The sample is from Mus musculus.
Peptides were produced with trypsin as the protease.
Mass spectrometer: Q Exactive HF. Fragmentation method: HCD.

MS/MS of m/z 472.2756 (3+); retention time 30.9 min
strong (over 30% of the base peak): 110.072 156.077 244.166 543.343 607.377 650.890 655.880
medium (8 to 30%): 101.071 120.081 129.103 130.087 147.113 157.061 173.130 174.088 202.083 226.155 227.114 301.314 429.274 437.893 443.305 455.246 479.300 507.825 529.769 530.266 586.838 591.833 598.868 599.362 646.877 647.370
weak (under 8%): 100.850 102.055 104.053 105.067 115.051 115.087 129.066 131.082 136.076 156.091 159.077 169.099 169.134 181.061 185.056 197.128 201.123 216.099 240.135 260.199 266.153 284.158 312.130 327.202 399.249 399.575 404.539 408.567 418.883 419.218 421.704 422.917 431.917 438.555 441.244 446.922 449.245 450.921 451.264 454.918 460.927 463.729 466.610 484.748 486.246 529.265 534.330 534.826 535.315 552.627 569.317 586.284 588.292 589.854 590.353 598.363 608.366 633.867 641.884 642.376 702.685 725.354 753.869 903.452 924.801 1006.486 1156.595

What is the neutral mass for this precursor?
First m/z − 1.00728, then × 3: 1413.805 Da.

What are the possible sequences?
NSQAEISRRILK (99%)

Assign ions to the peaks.
101.07 (imm. Q), 102.06 (imm. E), 129.10 (y(1)-H2O), 130.09 (y(1)-NH3), 147.11 (y(1)), 174.09 (a(2)), 185.06 (b(2)-NH3), 202.08 (b(2)), 260.20 (y(2)), 312.13 (b(3)-H2O), 443.31 (y(7)++), 507.83 (y(8)++), 534.33 (y(9)-H2O++), 534.83 (y(9)-NH3++), 543.34 (y(9)++), 569.32 (b(10)-H2O++), 598.36 (y(10)-H2O++), 598.87 (y(10)-NH3++), 607.38 (y(10)++), 641.88 (y(11)-H2O++), 642.38 (y(11)-NH3++), 650.89 (y(11)++)